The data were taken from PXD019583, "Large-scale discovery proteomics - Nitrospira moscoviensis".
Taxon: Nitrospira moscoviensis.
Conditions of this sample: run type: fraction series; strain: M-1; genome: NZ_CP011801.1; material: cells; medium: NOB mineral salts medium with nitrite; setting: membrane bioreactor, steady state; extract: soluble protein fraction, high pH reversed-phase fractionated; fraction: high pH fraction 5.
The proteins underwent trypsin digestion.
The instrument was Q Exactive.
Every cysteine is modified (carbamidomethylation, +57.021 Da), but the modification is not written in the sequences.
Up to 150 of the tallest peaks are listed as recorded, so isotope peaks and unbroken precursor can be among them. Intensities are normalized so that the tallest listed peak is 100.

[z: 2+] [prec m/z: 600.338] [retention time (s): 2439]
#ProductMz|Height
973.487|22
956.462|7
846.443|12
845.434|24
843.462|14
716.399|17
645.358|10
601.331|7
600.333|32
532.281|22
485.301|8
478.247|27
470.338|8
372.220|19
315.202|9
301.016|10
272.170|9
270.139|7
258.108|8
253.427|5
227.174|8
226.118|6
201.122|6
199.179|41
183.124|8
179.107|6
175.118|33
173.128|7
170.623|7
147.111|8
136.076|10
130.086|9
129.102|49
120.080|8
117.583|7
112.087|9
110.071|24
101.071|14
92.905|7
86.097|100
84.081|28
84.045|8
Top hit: IIQEALTNAAR
Conf.: confident
Modified residues: none
Share of listed intensity explained: 58%
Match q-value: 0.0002
Organism: Nitrospira moscoviensis
Neutral mass: 1198.661 Da
Order taken from the database: T7-A10
Identified fragments: 84.045 is immonium E-H2O; 86.097 is immonium L/I; 101.071 is immonium Q; 112.087 is immonium R-NH3; 175.118 is y1; 199.179 is a2; 227.174 is b2; 258.108 is internal QE; 478.247 is y9-H2O++; 532.281 is y5; 600.333 is prec++; 645.358 is y6; 716.399 is y7; 845.434 is y8; 846.443 is y8 M+1; 956.462 is y9-NH3; 973.487 is y9